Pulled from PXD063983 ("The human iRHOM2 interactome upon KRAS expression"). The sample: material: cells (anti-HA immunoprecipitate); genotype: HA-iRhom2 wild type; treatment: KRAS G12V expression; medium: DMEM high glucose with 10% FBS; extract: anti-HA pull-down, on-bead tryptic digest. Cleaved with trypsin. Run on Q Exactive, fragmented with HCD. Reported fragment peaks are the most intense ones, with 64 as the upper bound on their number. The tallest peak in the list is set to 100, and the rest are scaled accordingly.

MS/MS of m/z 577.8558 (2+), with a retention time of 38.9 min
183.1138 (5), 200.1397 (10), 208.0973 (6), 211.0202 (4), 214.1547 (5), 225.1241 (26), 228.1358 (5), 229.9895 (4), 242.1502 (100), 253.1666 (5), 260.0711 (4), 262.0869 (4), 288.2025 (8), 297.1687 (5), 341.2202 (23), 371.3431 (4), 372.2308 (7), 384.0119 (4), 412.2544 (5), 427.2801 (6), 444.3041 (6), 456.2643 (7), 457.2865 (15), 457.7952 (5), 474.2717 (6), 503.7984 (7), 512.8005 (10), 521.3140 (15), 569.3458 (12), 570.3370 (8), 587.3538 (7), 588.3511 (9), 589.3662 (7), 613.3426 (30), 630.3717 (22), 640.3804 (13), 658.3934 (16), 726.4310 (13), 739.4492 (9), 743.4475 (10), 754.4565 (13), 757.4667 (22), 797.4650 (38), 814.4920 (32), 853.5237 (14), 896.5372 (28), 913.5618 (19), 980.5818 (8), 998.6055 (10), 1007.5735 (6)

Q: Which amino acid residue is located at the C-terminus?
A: Arginine [R].

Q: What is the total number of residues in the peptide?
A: 10 amino acid residues.

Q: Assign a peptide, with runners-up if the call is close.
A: LQVALGELRR
Reliability: 99%

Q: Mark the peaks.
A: 200.1397 int(QV-CO), 214.1547 a_2, 225.1241 b_2-NH3, 228.1358 int(QV), 242.1502 b_2, 341.2202 b_3, 372.2308 y_6++, 412.2544 b_4, 427.2801 y_3-NH3, 444.3041 y_3, 457.2865 y_8++, 512.8005 y_9-NH3++, 521.3140 y_9++, 569.3458 precursor-NH3++, 613.3426 y_5-NH3, 630.3717 y_5, 726.4310 y_6-NH3, 743.4475 y_6, 797.4650 y_7-NH3, 814.4920 y_7, 896.5372 y_8-NH3, 913.5618 y_8, 980.5818 b_9

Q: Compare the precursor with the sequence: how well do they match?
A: A theoretical m/z of 577.8538 puts the error at +3.4 ppm.

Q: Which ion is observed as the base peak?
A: The peak at m/z 242.1502 is assigned to b_2, which represents the first 2 residues (LQ), charge 1+.

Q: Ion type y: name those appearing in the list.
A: y3, y5, y6, y7, y8 and y9.